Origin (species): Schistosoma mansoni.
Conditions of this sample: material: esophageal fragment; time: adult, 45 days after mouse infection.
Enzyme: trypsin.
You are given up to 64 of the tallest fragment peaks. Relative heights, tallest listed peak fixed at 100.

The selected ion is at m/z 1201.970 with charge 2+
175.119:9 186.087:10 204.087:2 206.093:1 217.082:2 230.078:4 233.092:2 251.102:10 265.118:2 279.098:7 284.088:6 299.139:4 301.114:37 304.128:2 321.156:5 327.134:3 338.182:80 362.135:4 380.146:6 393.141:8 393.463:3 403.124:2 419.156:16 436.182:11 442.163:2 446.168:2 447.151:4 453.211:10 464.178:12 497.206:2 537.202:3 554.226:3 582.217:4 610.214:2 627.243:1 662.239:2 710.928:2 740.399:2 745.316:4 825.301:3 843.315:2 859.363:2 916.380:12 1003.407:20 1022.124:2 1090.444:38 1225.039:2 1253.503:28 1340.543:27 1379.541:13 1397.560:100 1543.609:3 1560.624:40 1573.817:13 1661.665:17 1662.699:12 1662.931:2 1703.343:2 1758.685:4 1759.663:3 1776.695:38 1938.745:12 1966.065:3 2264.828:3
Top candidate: ANDYYDTYGSYSSGNYEDYR - 0.99
Modifications: none; Chemical formula: C105H135N25O41; Monoisotopic mass: 2401.9247 Da; Matched intensity: 87%; Bond coverage: 17 of 19; Neutral mass: 2401.925 Da; Order not shown by the fragments: A1-N2, Y16-E17
Peaks accounted for: y1 175.119, b2 186.087, int. DT 217.082, int. ND 230.078, int. SY-H2O 233.092, int. SY 251.102, int. TY 265.118, int. DY 279.098, b3-NH3 284.088, int. YY-CO 299.139, b3 301.114, y2-NH3 321.156, int. YY 327.134, y2 338.182, int. YDT-H2O 362.135, int. YDT 380.146, int. NDY 393.141, y3-NH3 436.182, int. DYY 442.163, b4-H2O 446.168, b4-NH3 447.151, y3 453.211, b4 464.178, b5-NH3 610.214, b5 627.243, y5 745.316, b7-H2O 825.301, b7 843.315, y6 859.363, y7 916.380, y8 1003.407, y9 1090.444, y10 1253.503, y11 1340.543, y12-H2O 1379.541, y12 1397.560, y13-NH3 1543.609, y13 1560.624, y14 1661.665, y15-H2O 1758.685, y15-NH3 1759.663, y15 1776.695